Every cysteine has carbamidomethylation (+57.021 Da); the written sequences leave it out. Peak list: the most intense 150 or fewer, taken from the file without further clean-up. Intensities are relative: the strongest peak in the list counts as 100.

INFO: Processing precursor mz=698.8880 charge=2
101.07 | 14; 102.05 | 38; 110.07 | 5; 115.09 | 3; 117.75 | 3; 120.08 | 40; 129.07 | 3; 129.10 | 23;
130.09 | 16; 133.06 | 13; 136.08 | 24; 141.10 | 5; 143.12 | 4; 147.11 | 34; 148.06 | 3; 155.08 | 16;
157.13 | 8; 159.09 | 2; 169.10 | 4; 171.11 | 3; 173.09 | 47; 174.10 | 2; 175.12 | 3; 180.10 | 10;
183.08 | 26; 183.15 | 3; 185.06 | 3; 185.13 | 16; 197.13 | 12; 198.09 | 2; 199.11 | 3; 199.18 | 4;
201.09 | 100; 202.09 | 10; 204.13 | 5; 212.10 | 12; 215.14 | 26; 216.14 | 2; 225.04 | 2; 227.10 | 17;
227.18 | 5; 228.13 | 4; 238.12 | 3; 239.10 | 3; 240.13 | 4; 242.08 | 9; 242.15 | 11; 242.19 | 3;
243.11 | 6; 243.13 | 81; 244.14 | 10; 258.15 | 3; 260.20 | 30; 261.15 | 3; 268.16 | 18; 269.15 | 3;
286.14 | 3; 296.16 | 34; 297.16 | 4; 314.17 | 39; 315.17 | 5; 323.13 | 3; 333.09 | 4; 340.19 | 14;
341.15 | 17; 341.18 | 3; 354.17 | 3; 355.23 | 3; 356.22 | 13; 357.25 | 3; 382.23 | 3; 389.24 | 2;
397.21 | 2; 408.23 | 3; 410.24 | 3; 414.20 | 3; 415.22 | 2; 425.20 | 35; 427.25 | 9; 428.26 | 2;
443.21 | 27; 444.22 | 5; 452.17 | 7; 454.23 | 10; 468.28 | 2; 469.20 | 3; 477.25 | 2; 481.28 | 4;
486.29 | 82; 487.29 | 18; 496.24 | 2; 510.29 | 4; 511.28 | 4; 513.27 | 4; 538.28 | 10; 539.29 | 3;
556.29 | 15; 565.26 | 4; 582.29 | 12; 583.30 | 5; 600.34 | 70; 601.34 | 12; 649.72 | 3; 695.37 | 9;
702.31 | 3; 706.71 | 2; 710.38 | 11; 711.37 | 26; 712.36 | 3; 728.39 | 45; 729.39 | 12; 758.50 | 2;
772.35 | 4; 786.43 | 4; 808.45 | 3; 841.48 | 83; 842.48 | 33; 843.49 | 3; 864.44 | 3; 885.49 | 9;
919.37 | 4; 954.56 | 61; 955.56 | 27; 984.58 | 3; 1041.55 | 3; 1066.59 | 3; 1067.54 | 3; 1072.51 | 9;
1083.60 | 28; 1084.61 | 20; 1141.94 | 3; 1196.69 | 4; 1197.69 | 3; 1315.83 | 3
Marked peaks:
147.11	y1 +K
260.20	y2 +I
389.24	y3 +E
486.29	y4 +P
600.34	y5 +N
728.39	y6 +Q
841.48	y7 +L
954.56	y8 +I
1083.60	y9 +E
1196.69	y10 +L
201.09	b2 +EA
314.17	b3 +L
443.21	b4 +E
556.29	b5 +I
129.10	y1-H2O
130.09	y1-NH3
242.19	y2-H2O
468.28	y4-H2O
583.30	y5-NH3
710.38	y6-H2O
711.37	y6-NH3
1066.59	y9-NH3
183.08	b2-H2O
296.16	b3-H2O
425.20	b4-H2O
538.28	b5-H2O
102.05	a1
173.09	a2
415.22	a4
157.13	int(AL-CO)
185.13	int(AL)
199.11	int(PE-CO)
199.18	int(IL-CO)
212.10	int(NP)
215.14	int(LE-CO)
227.10	int(PE)
227.18	int(IL)
242.15	int(LQ)
243.11	int(QN)
243.13	int(LE)
323.13	int(NPE-H2O)
340.19	int(PEI)
341.15	int(NPE)
355.23	int(ILQ)
356.22	int(LEI)
427.25	int(ALEI)
454.23	int(NPEI)
469.20	int(QNPE)
101.07	imm(Q)
174.10	a2 isotope
202.09	b2 isotope
216.14	int(LE-CO) isotope
244.14	int(LE) isotope
297.16	b3-H2O isotope
315.17	b3 isotope
428.26	int(ALEI) isotope
444.22	b4 isotope
487.29	y4 isotope
539.29	b5-H2O isotope
601.34	y5 isotope
729.39	y6 isotope
842.48	y7 isotope
843.49	y7 2nd isotope
955.56	y8 isotope
1084.61	y9 isotope
1197.69	y10 isotope
Interpretation: EALEILQNPEIK (very strong, 99%)
Modified residues: none | Formula: C62H105N15O21 | Theoretical neutral mass: 1395.7609 Da | Matched intensity: 79% | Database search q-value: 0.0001 | Measured neutral mass: 1395.761 Da | Order not shown by the fragments: E1-A2

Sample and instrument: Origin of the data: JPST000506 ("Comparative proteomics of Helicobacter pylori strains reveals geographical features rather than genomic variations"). Recorded for this sample: organism: Helicobacter pylori. Proteins were subjected to digestion with trypsin.